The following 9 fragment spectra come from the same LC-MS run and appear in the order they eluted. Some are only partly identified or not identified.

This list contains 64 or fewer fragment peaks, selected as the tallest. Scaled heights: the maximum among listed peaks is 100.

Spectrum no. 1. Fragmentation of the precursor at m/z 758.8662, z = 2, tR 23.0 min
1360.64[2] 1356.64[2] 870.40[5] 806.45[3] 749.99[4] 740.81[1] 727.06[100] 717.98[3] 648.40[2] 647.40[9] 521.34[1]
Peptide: [TMTpro]-SESM[Oxidation]DSGAGSIR
Probability: 60%
Other candidates: something else 40%
Fragment assignments: 521.34 (b2), 647.40 (y7), 648.40 (y7+i), 749.99 (p-H2O^2), 870.40 (b5)

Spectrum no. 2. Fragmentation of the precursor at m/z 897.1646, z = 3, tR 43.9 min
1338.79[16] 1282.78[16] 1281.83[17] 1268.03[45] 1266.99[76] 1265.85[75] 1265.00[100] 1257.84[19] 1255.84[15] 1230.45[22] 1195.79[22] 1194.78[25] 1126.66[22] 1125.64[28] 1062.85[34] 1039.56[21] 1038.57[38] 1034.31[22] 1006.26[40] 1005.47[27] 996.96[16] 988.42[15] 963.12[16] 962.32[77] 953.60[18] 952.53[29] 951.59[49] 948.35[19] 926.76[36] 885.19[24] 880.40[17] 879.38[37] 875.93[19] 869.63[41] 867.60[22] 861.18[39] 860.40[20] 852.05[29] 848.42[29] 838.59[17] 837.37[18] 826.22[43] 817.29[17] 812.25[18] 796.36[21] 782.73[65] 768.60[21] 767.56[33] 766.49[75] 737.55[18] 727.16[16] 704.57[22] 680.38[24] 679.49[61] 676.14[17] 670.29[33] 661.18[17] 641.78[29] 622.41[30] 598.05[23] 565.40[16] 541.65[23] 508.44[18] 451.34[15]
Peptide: [TMTpro]-K[TMTpro]ESQLSGPQSSGGASGGGGK[TMTpro] picked at isotope +1
Probability: 99%
Molecular formula: C94[13C]21H193N27[15N]6O39
Monoisotopic mass: 2687.4660 Da
Matched intensity: 55%
Backbone bonds with an ion: 15 of 19
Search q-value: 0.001
Protein's organism: Rattus norvegicus
Residues the ladder does not order: E2-Q4, P8-Q9
Fragment assignments: 451.34 (y1), 508.44 (y2), 541.65 (b4^2), 565.40 (y3), 598.05 (b5^2), 622.41 (y4), 670.29 (b7^2), 676.14 (y13^2), 679.49 (y5), 680.38 (y5+i), 704.57 (y14^2), 737.55 (b1), 766.49 (y6), 767.56 (y6+i), 782.73 (b9^2), 826.22 (b10^2), 837.37 (y7), 869.63 (b11^2), 926.76 (b13^2), 951.59 (y9), 952.53 (y9+i), 962.32 (b14^2), 1005.47 (b15^2), 1034.31 (b16^2), 1038.57 (y10), 1039.56 (y10+i), 1062.85 (b17^2), 1125.64 (y11), 1126.66 (y11+i), 1194.78 (b5), 1195.79 (b5+i), 1281.83 (b6), 1282.78 (b6+i), 1338.79 (b7)

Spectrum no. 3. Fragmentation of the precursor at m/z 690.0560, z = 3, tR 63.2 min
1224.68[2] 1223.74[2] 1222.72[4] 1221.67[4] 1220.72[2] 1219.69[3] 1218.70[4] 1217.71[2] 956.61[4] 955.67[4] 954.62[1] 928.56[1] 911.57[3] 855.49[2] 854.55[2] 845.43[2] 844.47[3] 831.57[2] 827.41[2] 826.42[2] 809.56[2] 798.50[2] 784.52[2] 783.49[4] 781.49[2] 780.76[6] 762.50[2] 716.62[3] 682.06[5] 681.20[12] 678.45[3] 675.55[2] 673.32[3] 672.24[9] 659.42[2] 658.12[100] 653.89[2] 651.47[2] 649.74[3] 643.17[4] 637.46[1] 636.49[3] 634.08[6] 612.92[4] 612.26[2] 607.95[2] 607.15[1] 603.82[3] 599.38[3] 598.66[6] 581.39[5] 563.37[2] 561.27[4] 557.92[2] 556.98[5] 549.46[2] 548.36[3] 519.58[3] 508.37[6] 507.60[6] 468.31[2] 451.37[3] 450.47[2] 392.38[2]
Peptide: [TMTpro]-SEQLHNVTAFQGK[TMTpro] picked at isotope +1
Probability: 95%
Molecular formula: C79[13C]14H149N21[15N]4O27
Monoisotopic mass: 2066.1406 Da
Matched intensity: 10%
Backbone bonds with an ion: 5 of 12
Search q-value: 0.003
Protein's organism: Rattus norvegicus
Residues the ladder does not order: S1-V7, Q11-G12
Fragment assignments: 451.37 (y1), 556.98 (b7^2), 636.49 (y3), 637.46 (y3+i), 716.62 (b10^2), 783.49 (y4), 784.52 (y4+i), 854.55 (y5), 955.67 (y6)

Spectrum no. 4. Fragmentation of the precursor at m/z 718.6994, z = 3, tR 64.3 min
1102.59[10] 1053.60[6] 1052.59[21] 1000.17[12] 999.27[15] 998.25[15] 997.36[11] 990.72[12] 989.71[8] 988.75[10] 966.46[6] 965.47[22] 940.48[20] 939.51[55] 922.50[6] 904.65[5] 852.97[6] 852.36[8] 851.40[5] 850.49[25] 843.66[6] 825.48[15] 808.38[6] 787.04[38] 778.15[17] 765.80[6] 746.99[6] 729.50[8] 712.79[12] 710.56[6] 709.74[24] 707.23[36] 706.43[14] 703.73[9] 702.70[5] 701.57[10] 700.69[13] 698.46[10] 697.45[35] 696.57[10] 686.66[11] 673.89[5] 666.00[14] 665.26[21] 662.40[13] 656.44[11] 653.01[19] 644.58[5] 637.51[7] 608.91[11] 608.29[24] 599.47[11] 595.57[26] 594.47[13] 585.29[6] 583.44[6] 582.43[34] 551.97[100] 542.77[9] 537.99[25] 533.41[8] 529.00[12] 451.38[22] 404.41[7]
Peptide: [TMTpro]-VEEGMN[Deamidated]HINQDMK[TMTpro]
Probability: 98%
Molecular formula: C78[13C]14H150N20[15N]4O30S2
Monoisotopic mass: 2153.0742 Da
Matched intensity: 64%
Backbone bonds with an ion: 11 of 12
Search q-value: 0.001
Residues the ladder does not order: G4-M5
Fragment assignments: 404.41 (b1), 451.38 (y1), 533.41 (b2), 542.77 (b7-H2O^2), 551.97 (b7^2), 582.43 (y2), 583.44 (y2+i), 595.57 (y7^2), 599.47 (b8-H2O^2), 608.29 (b8^2), 653.01 (y8^2), 656.44 (b9-H2O^2), 662.40 (b3), 665.26 (b9^2), 697.45 (y3), 698.46 (y3+i), 712.79 (p-H2O^3), 729.50 (b10^2), 746.99 (y10^2), 787.04 (b11^2), 808.38 (y4-NH3), 825.48 (y4), 850.49 (b5), 851.40 (b5+i), 852.36 (b12^2), 922.50 (y5-NH3), 939.51 (y5), 940.48 (y5+i), 965.47 (b6), 966.46 (b6+i), 1052.59 (y6), 1053.60 (y6+i), 1102.59 (b7)

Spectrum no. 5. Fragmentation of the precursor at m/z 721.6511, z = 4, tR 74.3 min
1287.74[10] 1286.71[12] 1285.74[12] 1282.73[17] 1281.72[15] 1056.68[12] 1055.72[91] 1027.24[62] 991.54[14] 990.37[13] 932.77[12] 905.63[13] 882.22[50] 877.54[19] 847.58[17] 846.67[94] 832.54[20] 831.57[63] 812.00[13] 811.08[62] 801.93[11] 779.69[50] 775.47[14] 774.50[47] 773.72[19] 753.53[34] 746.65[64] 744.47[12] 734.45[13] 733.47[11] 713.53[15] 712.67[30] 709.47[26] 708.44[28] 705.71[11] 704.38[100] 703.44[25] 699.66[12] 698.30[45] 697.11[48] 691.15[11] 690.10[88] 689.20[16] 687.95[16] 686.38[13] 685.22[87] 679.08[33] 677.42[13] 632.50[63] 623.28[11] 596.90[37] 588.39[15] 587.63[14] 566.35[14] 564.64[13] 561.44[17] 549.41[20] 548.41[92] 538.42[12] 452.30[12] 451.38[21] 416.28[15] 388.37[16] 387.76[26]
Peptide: DLDEK[TMTpro]DTAAELDK[TMTpro]GPEPK[TMTpro]
Probability: 99%
Molecular formula: C107[13C]21H210N24[15N]6O43
Monoisotopic mass: 2882.5695 Da
Matched intensity: 71%
Backbone bonds with an ion: 12 of 17
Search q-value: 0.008
Residues the ladder does not order: D1-K5, D12-K13
Fragment assignments: 387.76 (y4^2), 451.38 (y1), 548.41 (y2), 549.41 (y2+i), 561.44 (b7^2), 596.90 (b8^2), 632.50 (b9^2), 677.42 (y3), 685.22 (b13^3), 687.95 (b10-H2O^2), 690.10 (y7^2), 697.11 (b10^2), 704.38 (b14^3), 744.47 (b11-H2O^2), 746.65 (y8^2), 753.53 (b11^2), 774.50 (y4), 775.47 (y4+i), 779.69 (b16^3), 801.93 (b12-H2O^2 or y9-H2O^2), 811.08 (y9^2 or b12^2), 831.57 (y5), 832.54 (y5+i), 846.67 (y10^2), 877.54 (a5), 882.22 (y11^2), 905.63 (b5), 932.77 (y12^2), 990.37 (y13^2), 1027.24 (b13^2), 1055.72 (b14^2)

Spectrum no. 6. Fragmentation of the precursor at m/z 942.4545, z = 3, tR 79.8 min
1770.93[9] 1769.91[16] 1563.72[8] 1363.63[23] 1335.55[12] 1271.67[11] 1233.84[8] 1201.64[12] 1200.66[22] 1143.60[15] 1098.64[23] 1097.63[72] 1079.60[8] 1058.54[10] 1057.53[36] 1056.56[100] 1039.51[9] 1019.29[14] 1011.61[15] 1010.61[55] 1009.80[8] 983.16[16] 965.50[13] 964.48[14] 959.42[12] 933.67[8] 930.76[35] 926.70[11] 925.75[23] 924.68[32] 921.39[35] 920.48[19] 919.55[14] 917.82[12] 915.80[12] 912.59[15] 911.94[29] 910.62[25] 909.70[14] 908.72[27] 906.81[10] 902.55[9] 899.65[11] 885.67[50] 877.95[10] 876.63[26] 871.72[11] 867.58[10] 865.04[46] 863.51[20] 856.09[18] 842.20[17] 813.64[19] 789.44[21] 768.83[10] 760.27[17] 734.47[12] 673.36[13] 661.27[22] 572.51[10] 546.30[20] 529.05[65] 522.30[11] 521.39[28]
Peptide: [TMTpro]-LQSTEFSPSGSEAGSPGLQN[Deamidated]GEGQR
Probability: 95%
Molecular formula: C111[13C]7H186N32[15N]2O46
Monoisotopic mass: 2824.3436 Da
Matched intensity: 61%
Backbone bonds with an ion: 14 of 24
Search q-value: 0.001
Protein's organism: Rattus norvegicus
Residues the ladder does not order: L1-T4, P8-E12, G21-E22, G23-R25
Fragment assignments: 529.05 (y10^2), 546.30 (y5), 572.51 (y11^2), 661.27 (y6), 734.47 (b4), 789.44 (y7), 813.64 (b13^2), 842.20 (b14^2), 856.09 (y18-H2O^2), 863.51 (b5), 865.04 (y18^2), 876.63 (b15-H2O^2), 885.67 (b15^2), 902.55 (y8), 908.72 (y19^2), 959.42 (y9), 1010.61 (b6), 1011.61 (b6+i), 1019.29 (b18^2), 1039.51 (y10-NH3), 1056.56 (y10), 1057.53 (y10+i), 1079.60 (b7-H2O), 1097.63 (b7), 1098.64 (b7+i), 1143.60 (y11), 1200.66 (y12), 1201.64 (y12+i), 1233.84 (b22^2), 1271.67 (y13), 1769.91 (b15), 1770.93 (b15+i)

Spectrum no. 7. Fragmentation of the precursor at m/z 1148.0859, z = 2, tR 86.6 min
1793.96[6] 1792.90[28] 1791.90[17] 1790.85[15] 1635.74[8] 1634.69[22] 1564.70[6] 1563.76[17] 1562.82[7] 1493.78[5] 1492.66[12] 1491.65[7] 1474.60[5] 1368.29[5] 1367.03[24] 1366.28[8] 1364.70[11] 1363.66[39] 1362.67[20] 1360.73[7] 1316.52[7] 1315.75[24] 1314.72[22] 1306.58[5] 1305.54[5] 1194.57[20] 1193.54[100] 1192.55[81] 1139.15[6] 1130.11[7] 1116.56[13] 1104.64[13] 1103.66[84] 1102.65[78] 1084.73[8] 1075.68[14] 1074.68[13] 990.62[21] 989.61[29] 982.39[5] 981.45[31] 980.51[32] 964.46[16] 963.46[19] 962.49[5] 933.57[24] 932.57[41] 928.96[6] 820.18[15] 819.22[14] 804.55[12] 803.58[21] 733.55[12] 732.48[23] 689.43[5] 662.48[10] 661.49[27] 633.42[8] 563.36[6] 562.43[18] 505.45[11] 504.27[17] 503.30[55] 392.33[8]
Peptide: [TMTpro]-SLGVAAEGIPDQYADGEAAR picked at isotope +1
Probability: 99%
Molecular formula: C92[13C]7H157N25[15N]2O35
Monoisotopic mass: 2293.1511 Da
Matched intensity: 51%
Backbone bonds with an ion: 11 of 19
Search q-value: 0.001
Protein's organism: Rattus norvegicus
Residues the ladder does not order: L2-G3, P10-D11, Q12-Y13, A14-D15, G16-R20
Fragment assignments: 392.33 (b1), 503.30 (y5), 504.27 (y5+i), 562.43 (b3), 563.36 (b3+i), 633.42 (a4), 661.49 (b4), 662.48 (b4+i), 689.43 (y7), 732.48 (b5), 733.55 (b5+i), 803.58 (b6), 804.55 (b6+i), 932.57 (b7), 933.57 (b7+i), 962.49 (y9-H2O), 963.46 (y9-NH3), 980.51 (y9), 989.61 (b8), 990.62 (b8+i), 1074.68 (a9), 1084.73 (b9-H2O), 1102.65 (b9), 1192.55 (y11), 1305.54 (y12), 1306.58 (y12+i), 1314.72 (b11), 1362.67 (y13), 1474.60 (y14-NH3), 1491.65 (y14), 1562.82 (y15)

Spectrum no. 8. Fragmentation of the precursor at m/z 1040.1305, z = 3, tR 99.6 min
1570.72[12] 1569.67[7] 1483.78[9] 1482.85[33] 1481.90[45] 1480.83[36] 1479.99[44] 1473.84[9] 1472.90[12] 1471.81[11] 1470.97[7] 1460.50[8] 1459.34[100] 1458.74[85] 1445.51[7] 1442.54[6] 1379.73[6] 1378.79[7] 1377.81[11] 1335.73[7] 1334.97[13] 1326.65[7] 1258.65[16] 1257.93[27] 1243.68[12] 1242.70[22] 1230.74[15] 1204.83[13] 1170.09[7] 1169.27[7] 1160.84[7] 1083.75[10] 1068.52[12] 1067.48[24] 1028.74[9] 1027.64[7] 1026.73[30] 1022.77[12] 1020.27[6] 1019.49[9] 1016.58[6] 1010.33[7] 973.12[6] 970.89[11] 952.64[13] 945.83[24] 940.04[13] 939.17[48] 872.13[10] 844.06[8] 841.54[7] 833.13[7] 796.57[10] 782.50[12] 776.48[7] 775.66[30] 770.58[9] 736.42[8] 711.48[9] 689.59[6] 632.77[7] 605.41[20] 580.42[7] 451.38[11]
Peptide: none found

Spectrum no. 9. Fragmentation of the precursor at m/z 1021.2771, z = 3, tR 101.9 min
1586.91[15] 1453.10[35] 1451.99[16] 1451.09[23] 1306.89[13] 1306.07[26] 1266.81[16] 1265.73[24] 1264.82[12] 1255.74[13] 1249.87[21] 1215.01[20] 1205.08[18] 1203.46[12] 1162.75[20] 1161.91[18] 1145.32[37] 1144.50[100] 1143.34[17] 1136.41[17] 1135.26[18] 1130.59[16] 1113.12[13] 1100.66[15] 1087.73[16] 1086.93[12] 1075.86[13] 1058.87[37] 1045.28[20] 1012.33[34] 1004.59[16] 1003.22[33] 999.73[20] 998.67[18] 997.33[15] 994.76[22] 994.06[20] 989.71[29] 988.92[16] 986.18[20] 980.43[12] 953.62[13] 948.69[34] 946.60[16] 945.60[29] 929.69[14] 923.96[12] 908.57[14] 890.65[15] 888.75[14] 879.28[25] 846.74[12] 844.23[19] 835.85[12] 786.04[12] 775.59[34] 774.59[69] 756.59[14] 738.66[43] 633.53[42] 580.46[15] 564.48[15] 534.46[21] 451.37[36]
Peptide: [TMTpro]-NDVSLK[TMTpro]PLPLATEEGNPLLK[TMTpro] picked at isotope +1
Probability: 80%
Other candidates: [TMTpro]-NDVSLK[TMTpro]PLPLATEEGN[Deamidated]PLLK[TMTpro] 15%
A deamidated peptide is hard to tell from a heavier isotope of the unmodified one.
Fragment assignments, assuming the first: 451.37 (y1), 534.46 (b2), 564.48 (y2), 633.53 (b3 or b6^2), 738.66 (b8^2), 756.59 (y4-H2O), 774.59 (y4), 775.59 (y4+i), 879.28 (b11^2), 888.75 (y5), 929.69 (b12^2), 945.60 (y6), 946.60 (y6+i), 994.06 (b13^2), 1058.87 (b14^2), 1135.26 (b16-H2O^2), 1144.50 (b16^2), 1215.01 (y17^2), 1265.73 (b6), 1266.81 (b6+i), 1306.07 (b19^2)

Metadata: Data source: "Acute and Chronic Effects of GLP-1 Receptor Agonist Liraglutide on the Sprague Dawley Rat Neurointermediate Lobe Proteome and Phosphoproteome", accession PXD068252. Sampled organism(s): Rattus norvegicus. Recorded for this sample: material: neurointermediate lobe of pituitary; strain: Sprague Dawley; fraction: 12. Protein digestion was performed with trypsin. How were the spectra acquired? On Orbitrap Fusion Lumos, using CID. Fragment m/z values are accurate only to about 0.5.